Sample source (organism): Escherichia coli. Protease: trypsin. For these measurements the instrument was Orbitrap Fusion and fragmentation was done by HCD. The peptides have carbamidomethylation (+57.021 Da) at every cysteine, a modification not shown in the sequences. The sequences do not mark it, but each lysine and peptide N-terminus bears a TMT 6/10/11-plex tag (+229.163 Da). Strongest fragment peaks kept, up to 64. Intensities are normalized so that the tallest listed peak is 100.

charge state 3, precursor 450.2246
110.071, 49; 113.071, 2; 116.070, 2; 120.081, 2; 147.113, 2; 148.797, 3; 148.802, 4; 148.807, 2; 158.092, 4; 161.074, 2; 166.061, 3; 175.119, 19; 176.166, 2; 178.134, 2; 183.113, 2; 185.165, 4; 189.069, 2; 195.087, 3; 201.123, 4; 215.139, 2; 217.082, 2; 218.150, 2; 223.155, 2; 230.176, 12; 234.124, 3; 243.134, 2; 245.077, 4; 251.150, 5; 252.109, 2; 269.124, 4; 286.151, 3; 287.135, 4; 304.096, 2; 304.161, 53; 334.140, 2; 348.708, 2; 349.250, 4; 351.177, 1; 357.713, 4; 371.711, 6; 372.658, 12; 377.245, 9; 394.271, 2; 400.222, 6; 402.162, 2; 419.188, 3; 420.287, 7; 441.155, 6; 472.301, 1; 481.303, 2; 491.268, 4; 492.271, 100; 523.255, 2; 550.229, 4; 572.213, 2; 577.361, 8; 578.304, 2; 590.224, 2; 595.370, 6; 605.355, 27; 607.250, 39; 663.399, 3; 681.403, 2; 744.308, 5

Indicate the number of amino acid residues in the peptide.
The peptide is 9 residues long.

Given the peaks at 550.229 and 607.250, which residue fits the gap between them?
The residue matching the gap of 57.021 is glycine (G), residue mass 57.021.

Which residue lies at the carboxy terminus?
R, arginine.

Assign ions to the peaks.
175.119	y1
304.161	y2
419.188	y3
550.229	y4
607.250	y5
744.308	y6
372.658	y6²⁺
605.355	b3
371.711	b4²⁺
400.222	b5²⁺
523.255	b7²⁺
158.092	y1-NH3
286.151	y2-H2O
287.135	y2-NH3
402.162	y3-NH3
590.224	y5-NH3
577.361	a3
161.074	GM-CO internal
189.069	GM internal
195.087	HG internal
217.082	DE-CO internal
223.155	LH-CO internal
245.077	DE internal
251.150	LH internal
304.096	GMD internal
441.155	HGMD internal
110.071	immonium H
120.081	immonium F

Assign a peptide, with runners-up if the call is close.
FDLHGMDER
Estimated confidence: 0.99